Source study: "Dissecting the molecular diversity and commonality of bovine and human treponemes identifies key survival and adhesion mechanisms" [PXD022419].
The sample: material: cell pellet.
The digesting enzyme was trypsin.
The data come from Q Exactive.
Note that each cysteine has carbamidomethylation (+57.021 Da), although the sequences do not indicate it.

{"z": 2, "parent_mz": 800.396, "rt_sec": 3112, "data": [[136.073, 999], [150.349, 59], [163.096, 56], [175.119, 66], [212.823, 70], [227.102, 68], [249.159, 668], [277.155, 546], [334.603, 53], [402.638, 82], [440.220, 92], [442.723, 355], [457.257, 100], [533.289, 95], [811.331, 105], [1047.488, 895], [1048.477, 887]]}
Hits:
#1 YIYIPEYSNPANR, 90%
PTMs: none | Elemental formula: C74H106N18O22 | Intensity explained: 66% | Cleavages seen: 5 of 12 | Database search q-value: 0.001 | Source protein: Ig-like domain-containing protein (HMPREF9195_01375, A0AA87TGB8) | Position in protein: 1550-1562 | Order not shown by the fragments: Y1-I2, P5-N9, P10-N12
Annotated peaks:
136.073 Imm-Y
175.119 y1
227.102 internal-PE
249.159 a2
277.155 b2
440.220 b3
457.257 y4
1047.488 y9